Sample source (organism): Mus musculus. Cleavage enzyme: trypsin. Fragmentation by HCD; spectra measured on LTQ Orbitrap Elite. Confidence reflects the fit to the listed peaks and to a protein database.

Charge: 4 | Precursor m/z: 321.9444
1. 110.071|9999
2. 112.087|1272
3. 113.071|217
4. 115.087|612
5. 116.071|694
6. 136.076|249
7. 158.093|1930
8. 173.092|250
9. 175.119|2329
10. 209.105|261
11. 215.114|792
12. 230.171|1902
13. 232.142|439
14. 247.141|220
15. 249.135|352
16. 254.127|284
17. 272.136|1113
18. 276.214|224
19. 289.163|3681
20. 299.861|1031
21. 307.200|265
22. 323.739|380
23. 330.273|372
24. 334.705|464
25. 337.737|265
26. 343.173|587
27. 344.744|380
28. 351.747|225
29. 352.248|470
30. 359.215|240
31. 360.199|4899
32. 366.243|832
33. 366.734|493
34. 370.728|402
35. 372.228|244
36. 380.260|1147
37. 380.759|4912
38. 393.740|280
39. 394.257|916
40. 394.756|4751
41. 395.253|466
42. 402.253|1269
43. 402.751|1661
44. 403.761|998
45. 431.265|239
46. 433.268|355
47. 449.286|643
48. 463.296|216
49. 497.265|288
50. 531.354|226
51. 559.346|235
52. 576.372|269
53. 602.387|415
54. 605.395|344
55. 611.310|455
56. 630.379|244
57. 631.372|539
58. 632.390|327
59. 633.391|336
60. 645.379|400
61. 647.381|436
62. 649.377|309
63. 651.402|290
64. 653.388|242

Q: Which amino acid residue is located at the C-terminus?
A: Arginine (R)

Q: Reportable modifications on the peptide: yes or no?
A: Yes, the peptide is modified: a TMT 6/10/11-plex tag on the N-terminus and a TMT 6/10/11-plex tag on K2.

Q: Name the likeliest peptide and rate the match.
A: [TMT6plex]-SK[TMT6plex]GGHAGGR
Est. probability: 99%
Other candidates: -

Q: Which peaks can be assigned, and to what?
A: 110.071 [imm(H)], 112.087 [imm(R-17)], 158.093 [y1-17], 175.119 [y1], 209.105 [HA internal], 215.114 [y2-17], 230.171 [whole tag], 232.142 [y2], 249.135 [y5(2+)], 272.136 [y3-17], 289.163 [y3], 337.737 [b2(2+)], 343.173 [y4-17], 360.199 [y4], 366.243 [b3(2+)], 394.756 [b4(2+)], 497.265 [y5], 611.310 [y7]

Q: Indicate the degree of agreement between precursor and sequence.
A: Calc. m/z 321.9439, error +1.6 ppm.

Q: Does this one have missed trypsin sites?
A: Missed sites: 1, after K2.

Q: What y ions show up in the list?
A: y1, y2, y3, y4, y5 and y7.